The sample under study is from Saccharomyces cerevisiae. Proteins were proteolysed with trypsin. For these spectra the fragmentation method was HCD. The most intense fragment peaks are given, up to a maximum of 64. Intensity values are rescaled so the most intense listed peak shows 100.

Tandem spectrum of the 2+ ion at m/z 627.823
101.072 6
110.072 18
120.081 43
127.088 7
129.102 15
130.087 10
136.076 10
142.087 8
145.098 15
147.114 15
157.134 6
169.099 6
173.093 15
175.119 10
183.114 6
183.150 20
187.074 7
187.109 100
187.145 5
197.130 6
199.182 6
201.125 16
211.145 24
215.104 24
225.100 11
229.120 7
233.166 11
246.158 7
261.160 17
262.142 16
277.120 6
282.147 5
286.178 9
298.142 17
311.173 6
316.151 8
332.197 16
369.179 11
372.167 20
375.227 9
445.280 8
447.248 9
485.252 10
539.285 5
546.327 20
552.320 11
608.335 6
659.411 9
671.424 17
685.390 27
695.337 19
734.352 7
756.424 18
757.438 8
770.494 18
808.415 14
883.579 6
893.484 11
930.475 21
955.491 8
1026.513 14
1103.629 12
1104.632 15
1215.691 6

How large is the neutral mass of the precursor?
1253.631 Da, from (m/z − 1.00728) × 2.

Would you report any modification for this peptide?
Negative.

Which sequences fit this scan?
EVAFINQFMR (99%)

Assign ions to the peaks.
175.119 y1, 695.337 y5, 808.415 y6, 955.491 y7, 1026.513 y8, 229.120 b2, 282.147 b3-H2O, 201.125 a2, 101.072 Imm-Q, 120.081 Imm-F
Likely co-fragmented peptide: DVTAIFEPLHAPNVIDK [z=3] - 147.114 y1, 215.104 b2, 262.142 y2, 316.151 b3, 375.227 y3, 685.390 y6, 756.424 y7, 893.484 y8, 1103.629 y10